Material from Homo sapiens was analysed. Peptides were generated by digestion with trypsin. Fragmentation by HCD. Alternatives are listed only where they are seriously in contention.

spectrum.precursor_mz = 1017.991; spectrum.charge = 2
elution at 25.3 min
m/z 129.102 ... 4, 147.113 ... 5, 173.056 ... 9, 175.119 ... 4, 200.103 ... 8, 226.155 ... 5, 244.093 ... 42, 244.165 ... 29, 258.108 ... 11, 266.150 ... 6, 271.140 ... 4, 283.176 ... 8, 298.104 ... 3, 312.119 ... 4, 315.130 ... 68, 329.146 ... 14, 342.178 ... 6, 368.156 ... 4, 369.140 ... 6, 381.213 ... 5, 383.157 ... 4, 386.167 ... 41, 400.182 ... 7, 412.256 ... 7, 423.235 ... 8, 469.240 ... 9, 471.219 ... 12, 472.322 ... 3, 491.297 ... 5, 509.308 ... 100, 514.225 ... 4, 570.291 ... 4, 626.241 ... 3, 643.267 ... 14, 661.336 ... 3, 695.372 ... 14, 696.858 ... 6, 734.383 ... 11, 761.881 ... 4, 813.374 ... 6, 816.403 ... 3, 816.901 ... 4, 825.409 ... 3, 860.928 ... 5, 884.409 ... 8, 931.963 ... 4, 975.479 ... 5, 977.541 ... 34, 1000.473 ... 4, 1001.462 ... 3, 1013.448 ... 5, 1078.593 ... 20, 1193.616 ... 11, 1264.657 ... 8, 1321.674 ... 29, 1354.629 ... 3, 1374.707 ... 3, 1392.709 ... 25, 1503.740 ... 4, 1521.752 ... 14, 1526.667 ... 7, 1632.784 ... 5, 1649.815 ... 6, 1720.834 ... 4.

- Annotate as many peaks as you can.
  147.113 y1 +K; 244.165 y2 +P; 412.256 y4 +PA; 509.308 y5 +P; 695.372 y7 +GE; 977.541 y10 +PGK; 1078.593 y11 +T; 1193.616 y12 +D; 1264.657 y13 +A; 1321.674 y14 +G; 661.336 y14++; 1392.709 y15 +A; 696.858 y15++; 1521.752 y16 +E; 1649.815 y17 +Q; 825.409 y17++; 1720.834 y18 +A; 860.928 y18++; 931.963 y20++ +AA; 173.056 b1 +(+43.01)-E; 244.093 b2 +A; 315.130 b3 +A; 386.167 b4 +A; 514.225 b5 +Q; 643.267 b6 +E; 1526.667 b16; 129.102 y1-H2O; 226.155 y2-H2O; 1374.707 y15-H2O; 1503.740 y16-H2O; 1632.784 y17-NH3; 816.403 y17-H2O++; 816.901 y17-NH3++; 368.156 b4-H2O; 626.241 b6-NH3; 200.103 AQ internal; 258.108 QE internal; 266.150 PPA internal; 271.140 AAQ internal; 283.176 PGK internal; 329.146 AQE internal; 342.178 AAAQ internal; 400.182 AAQE internal; 469.240 PGKGE internal

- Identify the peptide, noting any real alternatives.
  (+43.01)-EAAAQEAGADTPGKGEPPAPK
Estimated confidence: secure
Could also be: n/a

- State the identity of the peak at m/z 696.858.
  The ion observed at m/z 696.858 is y15++. It represents the last 15 residues (AGADTPGKGEPPAPK), charge 2+.